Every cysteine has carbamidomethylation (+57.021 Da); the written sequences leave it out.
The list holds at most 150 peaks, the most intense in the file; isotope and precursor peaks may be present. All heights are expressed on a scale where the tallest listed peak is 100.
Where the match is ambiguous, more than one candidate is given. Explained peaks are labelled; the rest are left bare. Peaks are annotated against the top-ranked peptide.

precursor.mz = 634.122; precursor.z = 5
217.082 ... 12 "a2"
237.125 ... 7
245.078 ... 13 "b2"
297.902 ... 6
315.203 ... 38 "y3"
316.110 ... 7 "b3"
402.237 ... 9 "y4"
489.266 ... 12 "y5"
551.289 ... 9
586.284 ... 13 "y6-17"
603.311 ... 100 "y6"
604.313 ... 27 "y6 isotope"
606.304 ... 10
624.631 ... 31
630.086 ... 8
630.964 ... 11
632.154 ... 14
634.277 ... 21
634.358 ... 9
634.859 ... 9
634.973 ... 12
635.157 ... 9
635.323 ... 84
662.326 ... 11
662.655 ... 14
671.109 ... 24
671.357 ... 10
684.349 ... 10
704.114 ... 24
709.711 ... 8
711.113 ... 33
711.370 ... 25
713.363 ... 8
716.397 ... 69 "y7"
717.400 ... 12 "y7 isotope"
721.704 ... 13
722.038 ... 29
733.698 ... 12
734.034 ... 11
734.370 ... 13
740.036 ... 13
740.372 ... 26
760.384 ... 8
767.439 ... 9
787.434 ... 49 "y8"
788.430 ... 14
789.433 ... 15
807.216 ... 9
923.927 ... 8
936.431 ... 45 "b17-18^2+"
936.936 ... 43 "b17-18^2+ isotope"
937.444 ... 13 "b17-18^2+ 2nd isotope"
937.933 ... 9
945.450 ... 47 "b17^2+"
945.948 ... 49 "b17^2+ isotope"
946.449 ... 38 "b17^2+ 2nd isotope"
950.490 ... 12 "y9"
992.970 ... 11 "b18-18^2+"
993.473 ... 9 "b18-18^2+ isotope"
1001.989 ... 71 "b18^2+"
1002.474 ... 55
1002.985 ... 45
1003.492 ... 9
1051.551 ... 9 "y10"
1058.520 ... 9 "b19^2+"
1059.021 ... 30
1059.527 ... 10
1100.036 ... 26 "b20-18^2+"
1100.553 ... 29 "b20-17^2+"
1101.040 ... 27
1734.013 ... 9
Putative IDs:
#1 DEAAVHQDGKPRYSYATLITYAINSSPAK (confidence 0.90)
PTMs: none; Chemical formula: C140H216N38O46; Theoretical neutral mass: 3165.5731 Da; Share of listed intensity explained: 50%; From protein: Forkhead box protein J2 (FOXJ2, Q9P0K8); Protein positions: 57-85; Species: Homo sapiens; Stretches of unproven order: D1-E2, A4-T17, P27-K29

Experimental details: The sample was sourced from Homo sapiens. Experimental condition: strain: U2OS; extract: His10-SUMO-2 conjugate purification (denaturing). The protease here was trypsin. MS/MS fragmentation: HCD.